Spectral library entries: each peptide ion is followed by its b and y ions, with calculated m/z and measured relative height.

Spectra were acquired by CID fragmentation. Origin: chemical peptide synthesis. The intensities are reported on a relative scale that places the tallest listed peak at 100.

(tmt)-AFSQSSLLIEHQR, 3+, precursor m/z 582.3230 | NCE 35
341.685	38	y5^2
398.227	25	y6^2
440.236	38	y3
448.276	38	b2
535.308	25	b3
569.279	100	y4
663.366	12	b4
682.363	88	y5
721.896	25	b11^2
722.881	12	y12^2
750.398	12	b5
795.447	62	y6
837.430	25	b6
950.514	38	b7
1063.599	12	b8

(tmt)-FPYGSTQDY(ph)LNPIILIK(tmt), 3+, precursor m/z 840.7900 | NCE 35
301.726	2	y3^2
376.276	92	y1
377.239	27	b1
463.336	33	y6^2
474.291	2	b2
489.360	100	y2
520.357	4	y7^2
602.444	88	y3
637.355	14	b3
694.376	4	b4
698.414	6	y9^2
715.528	59	y4
755.928	8	y10^2
781.408	12	b5
819.957	39	y11^2
828.612	18	y5
870.481	2	y12^2
882.456	6	b6
913.997	4	y13^2
925.665	51	y6
942.508	2	y14^2
1010.514	8	b7
1039.708	12	y7
1125.541	6	b8
1152.792	4	y8
1368.571	6	b9
1481.655	12	b10
1595.698	45	b11

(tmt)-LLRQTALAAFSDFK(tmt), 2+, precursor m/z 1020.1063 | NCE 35
343.254	3	b1
376.276	8	y1
456.338	3	b2
523.344	71	y2
548.856	1	b8^2
584.374	2	b9^2
612.439	3	b3
638.371	4	y3
657.908	2	b10^2
701.424	2	b11^2
725.403	11	y4
740.498	2	b4
758.938	20	b12^2
792.441	2	y12^2
832.472	3	b13^2
841.546	1	b5
848.983	2	y13^2
872.472	11	y5
912.583	5	b6
943.509	18	y6
1014.546	2	y7
1025.667	3	b7
1096.704	8	b8
1127.630	6	y8
1167.741	8	b9
1198.667	4	y9
1299.715	5	y10
1314.810	8	b10
1401.842	4	b11
1427.773	4	y11
1516.869	100	b12
1583.874	1	y12
1663.937	9	b13

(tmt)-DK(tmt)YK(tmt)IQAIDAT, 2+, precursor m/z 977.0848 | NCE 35
345.197	3	b1
668.434	5	b5^2
702.455	1	b2
731.393	2	y7
732.463	15	b6^2
767.982	20	b7^2
804.990	17	y10^2
824.524	11	b8^2
865.518	2	b3
882.037	100	b9^2
917.556	27	b10^2
1222.776	1	b4
1335.860	2	b5
1608.973	3	y10

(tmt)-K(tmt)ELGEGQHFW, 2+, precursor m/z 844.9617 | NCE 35
352.166	2	y2
489.224	5	y3
508.313	5	b5^2
536.824	2	b6^2
587.428	9	b1
600.853	20	b7^2
669.383	100	b8^2
674.305	6	y5
716.471	7	b2
742.917	57	b9^2
803.347	2	y6
829.555	6	b3
860.369	3	y7
886.576	3	b4
973.453	3	y8
1015.619	16	b5
1072.640	4	b6
1102.495	2	y9
1200.699	23	b7
1337.758	2	b8

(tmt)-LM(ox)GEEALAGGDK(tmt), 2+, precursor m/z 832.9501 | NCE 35
343.254	17	b1
376.276	100	y1
605.346	50	y4
676.354	83	b4
789.467	33	y6
805.396	33	b5
860.504	50	y7
989.518	50	b7
1060.555	33	b8
1175.611	33	y10
1289.625	83	b11

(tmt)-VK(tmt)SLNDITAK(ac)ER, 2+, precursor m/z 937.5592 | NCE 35
304.162	1	y2
329.239	4	b1
474.267	3	y3
545.304	4	y4
558.345	13	b6^2
614.887	3	b7^2
646.352	7	y5
665.411	8	b8^2
686.497	18	b2
700.929	5	b9^2
759.436	100	y6
773.529	30	b3
785.982	15	b10^2
850.503	18	b11^2
874.463	12	y7
886.613	8	b4
988.506	8	y8
1000.656	10	b5
1101.590	7	y9
1115.682	99	b6
1188.622	18	y10
1228.767	10	b7
1329.814	6	b8
1400.851	6	b9
1545.880	10	y11
1570.957	3	b10
1700.000	15	b11

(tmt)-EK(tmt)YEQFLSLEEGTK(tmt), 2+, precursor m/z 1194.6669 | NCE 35
359.213	5	b1
376.276	18	y1
477.323	8	y2
534.345	72	y3
663.387	56	y4
690.882	2	y10^2
698.897	6	b7^2
716.471	25	b2
742.414	12	b8^2
792.430	46	y5
798.956	3	b9^2
836.935	3	y12^2
863.477	12	b10^2
879.534	20	b3
905.514	27	y6
927.998	20	b11^2
956.509	6	b12^2
992.546	82	y7
1007.033	14	b13^2
1008.577	71	b4
1015.564	100	y13^2
1105.630	48	y8
1136.635	41	b5
1252.699	32	y9
1283.704	43	b6
1380.757	35	y10
1396.788	80	b7
1483.820	35	b8
1509.800	23	y11
1596.904	29	b9
1672.863	27	y12
1725.946	70	b10
1854.989	85	b11
1912.010	12	b12

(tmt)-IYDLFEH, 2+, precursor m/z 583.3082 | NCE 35
285.119	8	y2
343.254	5	b1
412.185	1	y6^2
432.188	8	y3
506.318	24	b2
545.272	36	y4
621.345	45	b3
660.299	1	y5
734.429	23	b4
823.362	5	y6
881.497	35	b5
1010.540	100	b6

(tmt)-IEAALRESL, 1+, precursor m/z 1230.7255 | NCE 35
472.297	23	b2
504.278	4	y4
543.334	29	b3
614.371	50	b4
617.362	5	y5
688.399	6	y6
727.455	42	b5
759.436	100	y7
883.556	40	b6
888.479	5	y8
1012.599	33	b7
1099.631	23	b8

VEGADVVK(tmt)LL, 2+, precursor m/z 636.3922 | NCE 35
229.118	3	b2
245.186	2	y2
286.140	2	b3
357.177	3	b4
400.794	3	y5^2
458.307	3	y6^2
472.204	10	b5
514.303	41	b8^2
522.337	7	y8^2
571.272	100	b6
586.858	7	y9^2
602.444	38	y3
670.341	14	b7
701.512	38	y4
800.581	10	y5
915.608	14	y6
986.645	1	y7
1027.599	4	b8
1043.666	9	y8